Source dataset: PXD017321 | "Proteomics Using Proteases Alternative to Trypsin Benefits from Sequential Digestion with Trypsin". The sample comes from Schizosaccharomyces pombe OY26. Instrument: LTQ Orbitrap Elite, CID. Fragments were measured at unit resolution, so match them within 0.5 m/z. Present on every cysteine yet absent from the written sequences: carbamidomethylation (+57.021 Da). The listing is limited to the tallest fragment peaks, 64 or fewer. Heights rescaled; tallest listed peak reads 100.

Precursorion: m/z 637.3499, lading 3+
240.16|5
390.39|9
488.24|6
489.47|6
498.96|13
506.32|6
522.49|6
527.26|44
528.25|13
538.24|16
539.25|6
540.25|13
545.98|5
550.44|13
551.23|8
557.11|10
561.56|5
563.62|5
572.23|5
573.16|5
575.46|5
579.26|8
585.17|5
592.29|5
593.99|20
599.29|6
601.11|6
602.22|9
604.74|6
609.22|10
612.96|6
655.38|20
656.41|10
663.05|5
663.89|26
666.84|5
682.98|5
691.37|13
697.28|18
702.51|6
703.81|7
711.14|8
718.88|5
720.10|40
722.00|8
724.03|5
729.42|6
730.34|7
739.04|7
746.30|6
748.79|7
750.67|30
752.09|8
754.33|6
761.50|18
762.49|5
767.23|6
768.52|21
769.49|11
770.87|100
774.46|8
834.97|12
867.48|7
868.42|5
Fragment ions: {"y_13++": 770.87, "y_4": 527.26, "y_12++": 720.10, "y_6": 768.52, "y_5": 655.38, "y_4 13C": 528.25, "y_8++": 498.96, "y_14++": 834.97, "y_6 13C": 769.49, "y_5 13C": 656.41, "y_3": 390.39, "y_12-H2O++": 711.14, "y_7": 867.48, "y_10++": 612.96, "b_9++": 522.49}
Top hit: [Acetyl]-AEKTITVEEVLKHNTR [99%]
Molecular formula: C82H140N24O28; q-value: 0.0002; Order not fixed by the main ion series: A1-E2, I5-T6, V7-E8, N14-R16